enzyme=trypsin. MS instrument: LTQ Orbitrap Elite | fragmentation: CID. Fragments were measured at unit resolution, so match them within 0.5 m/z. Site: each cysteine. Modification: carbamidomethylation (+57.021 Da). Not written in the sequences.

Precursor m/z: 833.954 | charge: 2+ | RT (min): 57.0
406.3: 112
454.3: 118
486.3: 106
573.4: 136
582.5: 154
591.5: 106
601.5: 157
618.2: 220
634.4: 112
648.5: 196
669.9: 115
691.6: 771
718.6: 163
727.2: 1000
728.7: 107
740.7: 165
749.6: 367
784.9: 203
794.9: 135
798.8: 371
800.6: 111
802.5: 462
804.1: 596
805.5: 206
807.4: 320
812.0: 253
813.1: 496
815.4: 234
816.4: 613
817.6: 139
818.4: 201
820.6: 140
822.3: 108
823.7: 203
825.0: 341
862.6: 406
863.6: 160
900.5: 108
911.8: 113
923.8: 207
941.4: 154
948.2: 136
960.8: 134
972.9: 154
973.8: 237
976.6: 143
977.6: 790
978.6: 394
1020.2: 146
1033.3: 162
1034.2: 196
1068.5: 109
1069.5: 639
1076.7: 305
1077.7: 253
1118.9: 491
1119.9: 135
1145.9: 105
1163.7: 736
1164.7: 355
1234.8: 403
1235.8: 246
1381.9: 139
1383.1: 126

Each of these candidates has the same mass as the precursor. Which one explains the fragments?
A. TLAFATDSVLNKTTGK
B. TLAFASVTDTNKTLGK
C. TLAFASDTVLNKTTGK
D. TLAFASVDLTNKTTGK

D

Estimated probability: 0.99
Identified fragments: y4 = 406.3, y6 = 648.5, y7 = 749.6, y8 = 862.6, y9 = 977.6, y10 = 1076.7, y11 = 1163.7, y11^2 = 582.5, y12 = 1234.8, y12^2 = 618.2, y13 = 1381.9, y13^2 = 691.6, y14^2 = 727.2, b6 = 591.5, b8 = 805.5, b5-H2O = 486.3, b6-H2O = 573.4, b9-H2O = 900.5, precursor-H2O^2 = 825.0, y8 13C = 863.6, y9 13C = 978.6, y10 13C = 1077.7, y11 13C = 1164.7, y12 13C = 1235.8, y13 13C = 1383.1